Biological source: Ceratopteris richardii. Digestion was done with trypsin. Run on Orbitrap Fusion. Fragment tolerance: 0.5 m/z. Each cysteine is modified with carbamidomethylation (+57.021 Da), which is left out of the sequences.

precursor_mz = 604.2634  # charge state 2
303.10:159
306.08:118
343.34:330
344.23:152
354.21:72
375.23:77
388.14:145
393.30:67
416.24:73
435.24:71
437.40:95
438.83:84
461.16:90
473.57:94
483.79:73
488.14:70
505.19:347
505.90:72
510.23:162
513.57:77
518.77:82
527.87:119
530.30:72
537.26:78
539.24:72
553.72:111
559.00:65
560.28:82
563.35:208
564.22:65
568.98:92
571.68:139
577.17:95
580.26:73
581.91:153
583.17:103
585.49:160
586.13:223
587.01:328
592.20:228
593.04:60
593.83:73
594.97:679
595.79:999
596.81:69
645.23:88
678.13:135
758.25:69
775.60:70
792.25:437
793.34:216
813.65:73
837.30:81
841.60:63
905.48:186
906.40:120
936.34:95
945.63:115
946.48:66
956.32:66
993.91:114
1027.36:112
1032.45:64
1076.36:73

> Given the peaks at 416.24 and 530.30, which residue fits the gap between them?
Difference 114.06, in line with asparagine (N) (residue mass 114.04).

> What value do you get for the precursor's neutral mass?
1206.512 Da, the result of (m/z minus 1.00728) times 2.

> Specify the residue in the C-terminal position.
R, arginine.

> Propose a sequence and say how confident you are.
MGNINDQEMR
Estimated confidence: very high
Other contenders: none found

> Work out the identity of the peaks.
b3 (303.10); y2 (306.08); a4 (388.14); b4 (416.24); y3 (435.24); y8^2 (510.23); b5 (530.30); y4 (563.35); y4 M+1 (564.22); p-H2O^2 (594.97); b6 (645.23); y5 (678.13); y6 (792.25); y6 M+1 (793.34); y7 (905.48); y7 M+1 (906.40); y9 (1076.36)

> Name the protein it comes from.
phosphoribosylformylglycinamidine cyclo-ligase (KP509_10G015700, A0A8T2TV58), residues 320 to 329.